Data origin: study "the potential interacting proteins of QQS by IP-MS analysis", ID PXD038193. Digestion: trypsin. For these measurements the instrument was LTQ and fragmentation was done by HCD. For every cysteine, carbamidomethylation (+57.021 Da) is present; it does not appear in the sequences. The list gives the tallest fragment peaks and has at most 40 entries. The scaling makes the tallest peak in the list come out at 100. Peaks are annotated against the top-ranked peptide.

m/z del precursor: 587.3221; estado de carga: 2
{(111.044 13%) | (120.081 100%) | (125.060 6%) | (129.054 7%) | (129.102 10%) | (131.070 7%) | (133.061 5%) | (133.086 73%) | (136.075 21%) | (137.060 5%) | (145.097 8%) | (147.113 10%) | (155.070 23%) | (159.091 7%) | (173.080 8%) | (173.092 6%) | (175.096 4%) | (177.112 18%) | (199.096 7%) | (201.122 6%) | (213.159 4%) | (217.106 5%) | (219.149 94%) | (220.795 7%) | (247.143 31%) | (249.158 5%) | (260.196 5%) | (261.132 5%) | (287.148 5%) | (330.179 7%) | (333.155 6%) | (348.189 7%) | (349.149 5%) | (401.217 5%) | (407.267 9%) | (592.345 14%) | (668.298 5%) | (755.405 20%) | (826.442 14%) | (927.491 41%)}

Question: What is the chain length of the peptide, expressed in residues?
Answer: Residue count: 10.

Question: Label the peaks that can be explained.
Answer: {"147.113": "y1", "260.196": "y2", "407.267": "y3", "592.345": "y5", "755.405": "y6", "826.442": "y7", "927.491": "y8", "247.143": "b2", "348.189": "b3", "129.102": "y1-H2O", "330.179": "b3-H2O", "401.217": "b4-H2O", "219.149": "a2", "145.097": "int(TA-CO)", "173.092": "int(TA)", "201.122": "int(VT)", "333.155": "int(GQF)", "349.149": "int(YGQ)", "120.081": "imm F", "136.075": "imm Y"}

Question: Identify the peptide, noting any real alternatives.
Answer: FVTAYGQFLK, secure

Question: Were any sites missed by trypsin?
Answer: Zero.

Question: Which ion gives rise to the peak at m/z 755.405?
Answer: m/z: 755.405 | Ion: y6 | Description: the last 6 residues (YGQFLK), charge 1+

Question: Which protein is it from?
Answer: Glycerate dehydrogenase HPR, peroxisomal (HPR, Q9C9W5), residues 206 to 215; the same sequence is also encoded elsewhere (other genes: 2).